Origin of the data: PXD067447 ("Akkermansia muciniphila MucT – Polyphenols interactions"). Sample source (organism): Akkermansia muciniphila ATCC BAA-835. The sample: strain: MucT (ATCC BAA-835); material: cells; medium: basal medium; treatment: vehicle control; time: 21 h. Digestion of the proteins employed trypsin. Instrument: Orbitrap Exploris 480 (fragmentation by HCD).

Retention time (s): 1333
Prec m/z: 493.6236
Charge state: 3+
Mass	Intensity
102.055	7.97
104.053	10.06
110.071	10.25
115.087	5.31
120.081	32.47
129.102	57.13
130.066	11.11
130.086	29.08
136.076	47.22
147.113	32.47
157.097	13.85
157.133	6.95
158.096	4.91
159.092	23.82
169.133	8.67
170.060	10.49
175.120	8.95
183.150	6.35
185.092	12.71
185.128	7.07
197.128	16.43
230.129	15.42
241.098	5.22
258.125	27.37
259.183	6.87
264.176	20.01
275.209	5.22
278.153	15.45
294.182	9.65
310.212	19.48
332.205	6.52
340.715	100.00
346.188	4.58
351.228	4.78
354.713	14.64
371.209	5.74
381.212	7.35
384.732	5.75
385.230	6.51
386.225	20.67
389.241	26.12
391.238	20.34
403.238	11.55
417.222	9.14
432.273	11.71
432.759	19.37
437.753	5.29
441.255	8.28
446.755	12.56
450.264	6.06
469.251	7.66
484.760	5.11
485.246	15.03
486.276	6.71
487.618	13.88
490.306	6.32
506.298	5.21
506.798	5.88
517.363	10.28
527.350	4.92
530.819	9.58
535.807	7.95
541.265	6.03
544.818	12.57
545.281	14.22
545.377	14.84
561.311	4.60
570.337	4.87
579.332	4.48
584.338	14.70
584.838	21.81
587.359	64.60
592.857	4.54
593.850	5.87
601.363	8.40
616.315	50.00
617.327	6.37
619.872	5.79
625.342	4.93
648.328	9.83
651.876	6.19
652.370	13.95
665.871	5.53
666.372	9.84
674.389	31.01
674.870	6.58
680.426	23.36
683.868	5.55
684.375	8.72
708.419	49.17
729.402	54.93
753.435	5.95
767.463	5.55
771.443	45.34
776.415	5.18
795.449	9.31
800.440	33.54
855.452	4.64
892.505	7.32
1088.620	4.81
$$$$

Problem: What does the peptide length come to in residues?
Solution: A total of 12 residues.

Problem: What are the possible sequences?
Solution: FRKLYPSPVLMK, 99%

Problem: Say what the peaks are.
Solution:
m/z 104.053: immonium M
m/z 120.081: immonium F
m/z 129.102: y1-H2O
m/z 130.086: y1-NH3
m/z 136.076: immonium Y
m/z 147.113: y1
m/z 264.176: b4-H2O^2
m/z 278.153: y2
m/z 294.182: y5^2
m/z 310.212: int. PVL
m/z 354.713: b5^2
m/z 381.212: int. PSPV
m/z 386.225: y7^2
m/z 391.238: y3
m/z 403.238: b6^2
m/z 432.273: b3
m/z 437.753: b7-H2O^2
m/z 441.255: int. PVLM
m/z 446.755: b7^2
m/z 486.276: b8-H2O^2
m/z 487.618: precursor-H2O^3
m/z 490.306: y4
m/z 527.350: b4-H2O
m/z 535.807: b9-H2O^2
m/z 544.818: b9^2
m/z 570.337: y5-NH3
m/z 587.359: y5
m/z 601.363: b10^2
m/z 625.342: int. PSPVLM
m/z 674.389: y6
m/z 680.426: a5
m/z 708.419: b5
m/z 753.435: y7-H2O
m/z 771.443: y7
m/z 892.505: b7
m/z 1088.620: b9

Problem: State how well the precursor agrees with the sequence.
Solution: The calculated value is m/z 493.6233, and the resulting error is +0.7 ppm.

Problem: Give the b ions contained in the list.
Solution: b3, b5, b6, b7, b9 and b10.

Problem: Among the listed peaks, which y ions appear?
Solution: y1, y2, y3, y4, y5, y6 and y7.

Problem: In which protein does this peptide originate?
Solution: Polyphosphate kinase (ppk, B2UQN5), residues 492 to 503.